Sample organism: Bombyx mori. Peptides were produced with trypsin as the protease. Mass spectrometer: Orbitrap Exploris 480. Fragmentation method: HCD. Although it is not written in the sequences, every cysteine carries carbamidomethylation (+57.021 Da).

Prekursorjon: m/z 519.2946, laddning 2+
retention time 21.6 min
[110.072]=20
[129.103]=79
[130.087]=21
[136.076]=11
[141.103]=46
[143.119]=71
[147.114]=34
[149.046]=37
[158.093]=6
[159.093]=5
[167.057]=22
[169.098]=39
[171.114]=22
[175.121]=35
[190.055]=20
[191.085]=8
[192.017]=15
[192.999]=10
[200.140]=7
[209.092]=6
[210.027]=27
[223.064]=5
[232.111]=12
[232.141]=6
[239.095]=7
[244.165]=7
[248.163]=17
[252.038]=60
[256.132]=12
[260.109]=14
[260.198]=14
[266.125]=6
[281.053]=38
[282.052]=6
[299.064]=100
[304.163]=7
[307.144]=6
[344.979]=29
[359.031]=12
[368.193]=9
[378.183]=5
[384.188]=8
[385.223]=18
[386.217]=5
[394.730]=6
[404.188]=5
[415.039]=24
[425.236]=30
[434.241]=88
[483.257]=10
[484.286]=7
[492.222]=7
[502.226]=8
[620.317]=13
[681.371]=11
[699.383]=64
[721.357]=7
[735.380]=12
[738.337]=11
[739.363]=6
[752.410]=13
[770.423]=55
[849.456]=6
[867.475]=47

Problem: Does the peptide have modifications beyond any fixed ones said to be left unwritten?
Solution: No modification to report.

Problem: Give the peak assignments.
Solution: {"147.114": "y1 +K", "248.163": "y2 +T", "385.223": "y3 +H", "484.286": "y4 +V", "699.383": "y6 +SQ", "770.423": "y7 +A", "867.475": "y8 +P", "434.241": "y8++", "171.114": "b2 +AV", "129.103": "y1-H2O", "130.087": "y1-NH3", "368.193": "y3-NH3", "681.371": "y6-H2O", "752.410": "y7-H2O", "849.456": "y8-H2O", "425.236": "y8-H2O++", "143.119": "a2", "256.132": "PAS internal", "384.188": "PASQ internal", "483.257": "PASQV internal", "620.317": "PASQVH internal", "110.072": "imm H"}

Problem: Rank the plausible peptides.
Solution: AVPASQVHTK, probability 99%

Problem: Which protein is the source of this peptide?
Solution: Trifunctional enzyme subunit alpha, mitochondrial (692820, Q2F686), residues 30 to 39.